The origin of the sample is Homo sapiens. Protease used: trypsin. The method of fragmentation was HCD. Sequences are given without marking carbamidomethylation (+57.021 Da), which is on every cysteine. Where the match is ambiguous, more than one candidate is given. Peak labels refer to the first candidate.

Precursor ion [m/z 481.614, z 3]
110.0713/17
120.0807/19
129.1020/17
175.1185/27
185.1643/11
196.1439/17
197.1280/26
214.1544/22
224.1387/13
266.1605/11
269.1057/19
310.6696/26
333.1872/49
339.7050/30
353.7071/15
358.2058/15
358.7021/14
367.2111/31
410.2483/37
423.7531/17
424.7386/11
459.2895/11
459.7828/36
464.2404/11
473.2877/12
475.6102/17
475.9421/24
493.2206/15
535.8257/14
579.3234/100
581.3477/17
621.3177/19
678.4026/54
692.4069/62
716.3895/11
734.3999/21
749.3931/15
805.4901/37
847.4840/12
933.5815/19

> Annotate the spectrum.
mz,ion
175.1185,y1 +R
333.1872,y3 +SA
579.3234,y5 +VF
692.4069,y6 +L
805.4901,y7 +L
933.5815,y8 +K
535.8257,y9++ +H
224.1387,b2-H2O
493.2206,b4-NH3
621.3177,b5-NH3
310.6696,b5-H2O++
734.3999,b6-NH3
367.2111,b6-H2O++
847.4840,b7-NH3
423.7531,b7-H2O++
473.2877,b8-H2O++
214.1544,a2
475.6102,precursor-H2O+++
475.9421,precursor-NH3+++
266.1605,HK internal
269.1057,MH internal
110.0713,immonium H
120.0807,immonium F

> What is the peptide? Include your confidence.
{"QLMHKLLVFSAR": "99%"}

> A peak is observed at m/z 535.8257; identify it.
m/z: 535.8257 | Ion: y9++ | Description: the last 9 residues (HKLLVFSAR), charge 2+